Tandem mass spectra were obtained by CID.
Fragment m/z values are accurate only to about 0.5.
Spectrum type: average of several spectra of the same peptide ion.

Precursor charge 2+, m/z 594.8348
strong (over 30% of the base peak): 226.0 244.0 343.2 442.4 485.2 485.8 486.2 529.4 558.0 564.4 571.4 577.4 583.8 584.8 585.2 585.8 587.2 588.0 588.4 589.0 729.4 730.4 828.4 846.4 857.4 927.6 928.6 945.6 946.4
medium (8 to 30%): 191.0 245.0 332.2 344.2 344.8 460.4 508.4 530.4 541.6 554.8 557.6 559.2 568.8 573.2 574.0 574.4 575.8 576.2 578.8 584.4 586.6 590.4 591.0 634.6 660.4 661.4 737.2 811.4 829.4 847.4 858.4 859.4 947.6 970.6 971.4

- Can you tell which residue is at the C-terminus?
  Lysine, i.e. K.

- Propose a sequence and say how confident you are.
  AFLQEASVVPK [99%]

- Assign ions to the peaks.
  a2 191.0
y2 244.0
b3 332.2
y3 343.2
y4 442.4
b4 460.4
y9^2 485.8
y5 529.4
y5+i 530.4
p-18^2 585.8
b6 660.4
y7 729.4
b8 846.4
b8+i 847.4
y8 857.4
y8+i 858.4
b9 945.6
b9+i 946.4
y9 970.6

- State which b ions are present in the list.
  b3, b4, b6, b8 and b9.

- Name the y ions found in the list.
  y2, y3, y4, y5, y7, y8 and y9.

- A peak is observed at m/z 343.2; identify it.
  It is y3 at m/z 343.2: the last 3 residues (VPK), charge 1+.